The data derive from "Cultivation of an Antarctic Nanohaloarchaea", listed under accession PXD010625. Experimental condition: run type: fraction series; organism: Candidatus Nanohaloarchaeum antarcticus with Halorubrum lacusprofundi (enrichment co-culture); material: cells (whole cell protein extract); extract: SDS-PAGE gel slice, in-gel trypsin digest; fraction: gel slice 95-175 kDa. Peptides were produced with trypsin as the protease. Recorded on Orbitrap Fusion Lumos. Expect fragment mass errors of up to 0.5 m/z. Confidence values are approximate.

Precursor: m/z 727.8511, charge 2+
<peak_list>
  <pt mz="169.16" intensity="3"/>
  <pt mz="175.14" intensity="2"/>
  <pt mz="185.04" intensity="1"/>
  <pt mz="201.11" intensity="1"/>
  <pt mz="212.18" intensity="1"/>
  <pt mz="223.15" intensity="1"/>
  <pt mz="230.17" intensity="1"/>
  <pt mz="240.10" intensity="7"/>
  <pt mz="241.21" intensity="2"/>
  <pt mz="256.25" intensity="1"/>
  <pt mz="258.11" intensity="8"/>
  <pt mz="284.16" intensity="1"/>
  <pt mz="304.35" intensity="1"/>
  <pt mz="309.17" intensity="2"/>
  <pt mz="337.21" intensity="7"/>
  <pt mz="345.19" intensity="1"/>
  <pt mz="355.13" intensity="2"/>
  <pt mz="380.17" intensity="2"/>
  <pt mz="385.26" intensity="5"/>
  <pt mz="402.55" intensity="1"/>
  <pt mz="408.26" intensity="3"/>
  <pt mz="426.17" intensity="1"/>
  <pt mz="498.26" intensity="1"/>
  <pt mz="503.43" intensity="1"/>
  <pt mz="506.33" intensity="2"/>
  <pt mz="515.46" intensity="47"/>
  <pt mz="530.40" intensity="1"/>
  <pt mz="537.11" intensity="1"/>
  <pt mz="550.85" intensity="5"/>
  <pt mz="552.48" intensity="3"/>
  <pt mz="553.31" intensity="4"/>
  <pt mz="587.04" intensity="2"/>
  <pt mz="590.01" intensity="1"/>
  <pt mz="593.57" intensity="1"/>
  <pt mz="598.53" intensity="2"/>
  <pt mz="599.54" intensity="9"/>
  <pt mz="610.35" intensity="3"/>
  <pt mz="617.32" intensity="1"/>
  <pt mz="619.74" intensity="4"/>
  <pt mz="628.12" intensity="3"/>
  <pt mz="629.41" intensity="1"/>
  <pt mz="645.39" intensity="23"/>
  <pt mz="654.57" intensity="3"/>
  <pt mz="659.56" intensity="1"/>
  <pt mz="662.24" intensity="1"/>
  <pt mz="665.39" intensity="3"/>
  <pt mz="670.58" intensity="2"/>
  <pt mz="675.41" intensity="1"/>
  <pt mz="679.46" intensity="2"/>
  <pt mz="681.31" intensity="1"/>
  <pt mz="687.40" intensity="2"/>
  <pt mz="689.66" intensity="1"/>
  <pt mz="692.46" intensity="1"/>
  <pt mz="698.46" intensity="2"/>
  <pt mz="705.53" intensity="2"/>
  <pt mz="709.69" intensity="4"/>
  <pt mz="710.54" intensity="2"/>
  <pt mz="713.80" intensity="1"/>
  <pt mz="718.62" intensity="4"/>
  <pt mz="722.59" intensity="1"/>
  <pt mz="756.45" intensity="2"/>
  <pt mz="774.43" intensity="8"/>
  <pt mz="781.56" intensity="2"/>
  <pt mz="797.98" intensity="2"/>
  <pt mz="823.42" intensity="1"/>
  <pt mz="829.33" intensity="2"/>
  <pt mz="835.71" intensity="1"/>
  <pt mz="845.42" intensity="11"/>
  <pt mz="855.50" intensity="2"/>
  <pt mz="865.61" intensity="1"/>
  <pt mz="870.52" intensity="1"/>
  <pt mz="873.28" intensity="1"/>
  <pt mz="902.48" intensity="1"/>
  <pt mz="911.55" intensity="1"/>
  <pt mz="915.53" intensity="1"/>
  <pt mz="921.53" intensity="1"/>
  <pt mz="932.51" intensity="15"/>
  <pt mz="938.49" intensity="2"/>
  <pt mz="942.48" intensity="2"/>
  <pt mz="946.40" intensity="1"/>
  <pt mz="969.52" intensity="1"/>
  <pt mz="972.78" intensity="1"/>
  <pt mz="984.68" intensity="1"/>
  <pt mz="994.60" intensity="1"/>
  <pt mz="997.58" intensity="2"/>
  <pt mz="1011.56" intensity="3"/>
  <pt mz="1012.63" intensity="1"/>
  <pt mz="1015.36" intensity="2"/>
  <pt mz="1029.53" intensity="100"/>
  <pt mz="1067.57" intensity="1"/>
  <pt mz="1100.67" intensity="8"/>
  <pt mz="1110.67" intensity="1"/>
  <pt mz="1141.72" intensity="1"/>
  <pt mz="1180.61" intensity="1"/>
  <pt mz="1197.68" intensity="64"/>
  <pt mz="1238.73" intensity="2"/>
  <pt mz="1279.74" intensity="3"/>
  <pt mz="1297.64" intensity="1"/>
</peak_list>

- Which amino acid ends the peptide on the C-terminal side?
  Arginine, i.e. R.

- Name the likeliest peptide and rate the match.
  EQPAPSAEPMIER, near certain

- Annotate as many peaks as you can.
  240.10 → b(2)-H2O
258.11 → b(2)
337.21 → b(3)-H2O
408.26 → b(4)-H2O
515.46 → y(9)²⁺
550.85 → y(10)²⁺
599.54 → y(11)²⁺
610.35 → b(6)
645.39 → y(5)
654.57 → y(12)-H2O²⁺
774.43 → y(6)
845.42 → y(7)
932.51 → y(8)
1011.56 → y(9)-H2O
1012.63 → y(9)-H2O 13C
1029.53 → y(9)
1100.67 → y(10)
1197.68 → y(11)

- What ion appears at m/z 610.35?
  For m/z 610.35, the assignment is b(6): the first 6 residues (EQPAPS), charge 1+.